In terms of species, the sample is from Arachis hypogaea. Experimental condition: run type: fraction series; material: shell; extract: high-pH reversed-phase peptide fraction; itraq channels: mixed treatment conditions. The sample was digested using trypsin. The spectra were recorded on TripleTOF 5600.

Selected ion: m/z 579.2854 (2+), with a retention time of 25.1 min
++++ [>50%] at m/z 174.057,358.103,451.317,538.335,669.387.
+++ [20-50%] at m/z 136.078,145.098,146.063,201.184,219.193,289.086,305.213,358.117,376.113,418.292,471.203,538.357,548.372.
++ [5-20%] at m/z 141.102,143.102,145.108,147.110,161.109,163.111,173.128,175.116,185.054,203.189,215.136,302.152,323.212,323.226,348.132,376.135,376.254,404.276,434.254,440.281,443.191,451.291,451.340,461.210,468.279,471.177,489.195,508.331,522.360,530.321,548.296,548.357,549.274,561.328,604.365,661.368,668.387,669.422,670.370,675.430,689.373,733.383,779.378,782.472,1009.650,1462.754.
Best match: (+42.01)-MDSIMSK(+304.21), probability 0.99
PTMs: acetylation on the N-terminus and an iTRAQ 8-plex tag on K7; Molecular formula: C41[13C]7H84N11[15N]O16S2; Theoretical neutral mass: 1156.5775 Da; Error: -18.3 ppm; Intensity explained: 42%; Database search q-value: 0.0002; Protein: Endoplasmic reticulum-Golgi intermediate compartment protein (Ahy_A07g035641, A0A445CE87); Residues: 1-7; Protein's organism: Arachis hypogaea; Precursor neutral mass: 1156.556 Da
Peaks accounted for:
a1 146.063
b1 174.057
b2 289.086
cleaved tag 305.213
a3 348.132
b3-H2O 358.103
b3 376.113
y1 451.317
a4 461.210
b4-H2O 471.203
b4 489.195
y2 538.357
y3 669.387
y4 782.472